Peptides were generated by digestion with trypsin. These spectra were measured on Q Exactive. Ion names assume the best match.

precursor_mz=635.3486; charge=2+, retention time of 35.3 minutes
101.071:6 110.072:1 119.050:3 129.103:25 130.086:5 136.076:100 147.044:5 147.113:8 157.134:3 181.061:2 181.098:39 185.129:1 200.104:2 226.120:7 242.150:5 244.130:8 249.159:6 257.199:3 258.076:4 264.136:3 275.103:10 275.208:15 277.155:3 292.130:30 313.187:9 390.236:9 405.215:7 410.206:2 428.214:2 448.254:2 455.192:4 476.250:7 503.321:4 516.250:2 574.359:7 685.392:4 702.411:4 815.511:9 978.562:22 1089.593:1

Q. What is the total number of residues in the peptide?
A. It contains 10 residues.

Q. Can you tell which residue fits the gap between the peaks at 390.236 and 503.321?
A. Gap: 113.085 | Match: leucine or isoleucine (L/I) | Residue mass: 113.084

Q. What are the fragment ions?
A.
Q immonium	101.071
y1-H2O	129.103
y1-NH3	130.086
Y immonium	136.076
y1	147.113
int. AI-CO	157.134
int. AI	185.129
int. QA	200.104
int. LQ	242.150
int. DK	244.130
int. YL-CO	249.159
y2-H2O	257.199
a2	264.136
b2-NH3	275.103
y2	275.208
int. YL	277.155
b2	292.130
int. LQA	313.187
y3	390.236
int. QYL	405.215
int. QAID	428.214
b3	455.192
int. YLQA	476.250
y4	503.321
y5	574.359
y6-NH3	685.392
y6	702.411
y8	978.562
y9-NH3	1089.593

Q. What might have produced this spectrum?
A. YQYLQAIDKK
Reliability: 99%

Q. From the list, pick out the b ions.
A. b2 and b3.